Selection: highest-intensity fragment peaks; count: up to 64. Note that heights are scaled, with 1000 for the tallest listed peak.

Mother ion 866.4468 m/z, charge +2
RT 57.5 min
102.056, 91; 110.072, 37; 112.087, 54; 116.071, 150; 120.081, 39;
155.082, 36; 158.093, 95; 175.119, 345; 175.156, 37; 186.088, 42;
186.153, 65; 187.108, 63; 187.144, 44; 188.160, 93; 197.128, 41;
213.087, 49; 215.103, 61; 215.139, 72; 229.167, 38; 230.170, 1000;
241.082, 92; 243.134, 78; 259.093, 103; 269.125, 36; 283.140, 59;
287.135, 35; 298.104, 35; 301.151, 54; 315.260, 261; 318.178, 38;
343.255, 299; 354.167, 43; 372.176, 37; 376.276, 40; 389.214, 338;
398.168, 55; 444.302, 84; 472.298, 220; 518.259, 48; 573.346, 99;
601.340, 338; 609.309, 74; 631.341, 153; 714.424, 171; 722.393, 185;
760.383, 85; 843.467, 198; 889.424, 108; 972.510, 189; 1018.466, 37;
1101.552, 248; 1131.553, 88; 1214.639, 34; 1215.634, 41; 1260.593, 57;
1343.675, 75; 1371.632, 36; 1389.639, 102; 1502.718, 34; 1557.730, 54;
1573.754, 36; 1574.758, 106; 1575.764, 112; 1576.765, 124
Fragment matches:
175.119 → y1+ +R
318.178 → y2+ +E(+14.02)
389.214 → y3+ +A
518.259 → y4+ +E
631.341 → y5+ +I
760.383 → y6+ +E
889.424 → y7+ +E
1018.466 → y8+ +E
1131.553 → y9+ +L
1260.593 → y10+ +E
1389.639 → y11+ +E
343.255 → b1+ +(+229.16)-I
472.298 → b2+ +E
601.340 → b3+ +E
714.424 → b4+ +L
843.467 → b5+ +E
972.510 → b6+ +E
1101.552 → b7+ +E
1214.639 → b8+ +I
1343.675 → b9+ +E
158.093 → y1-NH3+
301.151 → y2-NH3+
1371.632 → y11-H2O+
315.260 → a1+
444.302 → a2+
573.346 → a3+
187.108 → internal-AE(+14.02)-CO
215.103 → internal-AE(+14.02)
215.139 → internal-EL-CO
241.082 → internal-EE-H2O
243.134 → internal-EL
259.093 → internal-EE
354.167 → internal-EEL-H2O
372.176 → internal-EEL
102.056 → immonium E
112.087 → immonium R-NH3
230.170 → intact tag
1215.634 → b8+ iso1
Interpretation: (+229.16)-IEELEEEIEAE(+14.02)R (prob. 45%); or (+229.16)-IEELEEELEAE(+14.02)R (prob. 45%)
Observed mass: 1730.879 Da

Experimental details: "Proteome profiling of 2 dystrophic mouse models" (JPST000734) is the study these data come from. The biological material was derived from Mus musculus. The sample: strain: C57BL/6 background; material: tibialis anterior muscle; health: mixed: healthy and Duchenne muscular dystrophy models; time: 16 weeks of age; multiplexed genotypes: wild type, mdx, mdx52 (3 mice each); fraction: IEF fraction 60. The enzyme used for digestion was trypsin. Acquisition details: instrument Q Exactive, fragmentation HCD.